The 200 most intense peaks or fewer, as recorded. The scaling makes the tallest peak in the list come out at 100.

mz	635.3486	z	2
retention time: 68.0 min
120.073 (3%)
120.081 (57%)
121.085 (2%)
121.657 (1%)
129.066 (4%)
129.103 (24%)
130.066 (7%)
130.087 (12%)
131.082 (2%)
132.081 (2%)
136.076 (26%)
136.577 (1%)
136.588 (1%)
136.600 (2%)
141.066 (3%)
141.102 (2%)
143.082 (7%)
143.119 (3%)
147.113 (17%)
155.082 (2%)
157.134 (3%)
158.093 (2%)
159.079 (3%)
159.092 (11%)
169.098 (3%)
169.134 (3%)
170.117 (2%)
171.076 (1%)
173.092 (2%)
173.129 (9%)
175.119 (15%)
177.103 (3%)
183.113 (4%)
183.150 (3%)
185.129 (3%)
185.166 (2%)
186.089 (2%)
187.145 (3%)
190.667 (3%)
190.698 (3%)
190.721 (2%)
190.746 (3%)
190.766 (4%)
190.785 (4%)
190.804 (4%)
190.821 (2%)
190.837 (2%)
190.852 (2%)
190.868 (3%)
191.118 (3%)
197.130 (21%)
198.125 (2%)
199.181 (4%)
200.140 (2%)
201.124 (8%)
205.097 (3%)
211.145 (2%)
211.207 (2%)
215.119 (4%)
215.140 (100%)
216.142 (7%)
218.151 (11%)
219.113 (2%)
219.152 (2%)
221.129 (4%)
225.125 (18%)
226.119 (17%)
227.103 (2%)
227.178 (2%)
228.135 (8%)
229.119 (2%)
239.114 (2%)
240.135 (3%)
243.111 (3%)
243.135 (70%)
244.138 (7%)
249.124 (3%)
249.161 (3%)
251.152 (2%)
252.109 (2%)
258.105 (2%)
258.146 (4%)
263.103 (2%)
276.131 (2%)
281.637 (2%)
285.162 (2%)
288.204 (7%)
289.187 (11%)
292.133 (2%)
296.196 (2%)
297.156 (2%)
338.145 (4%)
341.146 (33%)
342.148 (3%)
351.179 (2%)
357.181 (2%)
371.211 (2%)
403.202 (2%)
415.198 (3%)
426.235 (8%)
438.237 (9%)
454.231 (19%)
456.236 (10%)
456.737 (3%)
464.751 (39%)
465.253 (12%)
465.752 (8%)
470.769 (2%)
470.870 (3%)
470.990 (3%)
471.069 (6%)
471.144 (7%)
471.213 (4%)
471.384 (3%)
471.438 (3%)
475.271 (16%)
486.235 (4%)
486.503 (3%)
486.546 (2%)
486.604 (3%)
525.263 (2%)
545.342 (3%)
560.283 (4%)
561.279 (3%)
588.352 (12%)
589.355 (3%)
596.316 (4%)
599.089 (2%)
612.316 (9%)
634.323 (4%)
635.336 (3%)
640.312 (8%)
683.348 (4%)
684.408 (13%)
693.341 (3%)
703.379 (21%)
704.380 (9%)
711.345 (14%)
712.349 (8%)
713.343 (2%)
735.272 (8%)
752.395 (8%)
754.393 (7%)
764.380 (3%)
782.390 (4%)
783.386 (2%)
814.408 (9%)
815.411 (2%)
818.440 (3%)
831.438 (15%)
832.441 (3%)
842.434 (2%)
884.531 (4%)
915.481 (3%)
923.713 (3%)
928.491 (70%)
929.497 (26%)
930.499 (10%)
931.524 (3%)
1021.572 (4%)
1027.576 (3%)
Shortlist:
#1 ELVPQDLWAAK (confidence 99%)
Mods: none; Elemental formula: C59H92N14O17; Theoretical neutral mass: 1268.6765 Da; Mass error: +4.8 ppm; Share of listed intensity explained: 61%; Bond coverage: 9 of 10; From protein: Integrator complex subunit 10 (INTS10, Q9NVR2); Protein positions: 16-26; Species: Homo sapiens; Neutral mass: 1268.683 Da; Residues the ladder does not order: E1-L2
Ion assignments: 129.10 y1-H2O | 130.09 y1-NH3 | 143.08 int. AA | 147.11 y1 | 159.09 imm. W | 169.13 int. VP-CO | 197.13 int. VP | 198.13 int. PQ-CO | 200.14 y2-H2O | 201.12 y2-NH3 | 215.14 a2 | 216.14 a2 13C | 218.15 y2 | 219.15 y2 13C | 225.13 b2-H2O | 226.12 int. PQ | 229.12 int. DL | 243.14 b2 | 244.14 b2 13C | 289.19 y3 | 341.15 int. PQD | 342.15 int. PQD 13C | 357.18 int. QDL | 371.21 int. LWA | 415.20 int. DLW | 454.23 int. PQDL | 456.24 y8-NH3++ | 456.74 y8-NH3++ 13C | 464.75 y8++ | 465.25 y8++ 13C | 465.75 y8++ 13C2 | 475.27 y4 | 486.24 int. DLWA | 588.35 y5 | 589.36 y5 13C | 640.31 int. PQDLW | 703.38 y6 | 704.38 y6 13C | 711.35 int. PQDLWA | 712.35 int. PQDLWA 13C | 814.41 y7-NH3 | 815.41 y7-NH3 13C | 831.44 y7 | 832.44 y7 13C | 928.49 y8 | 929.50 y8 13C | 930.50 y8 13C2

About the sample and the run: Taxon: Homo sapiens. Sample conditions: strain: HEK293T; material: cells; genotype: SFB tag knock-in at endogenous RIF1 N-terminus; treatment: bait: SFB-RIF1; extract: chromatin fraction, tandem affinity purification. Enzymatic digestion was performed using trypsin. These are HCD spectra acquired on Q Exactive HF.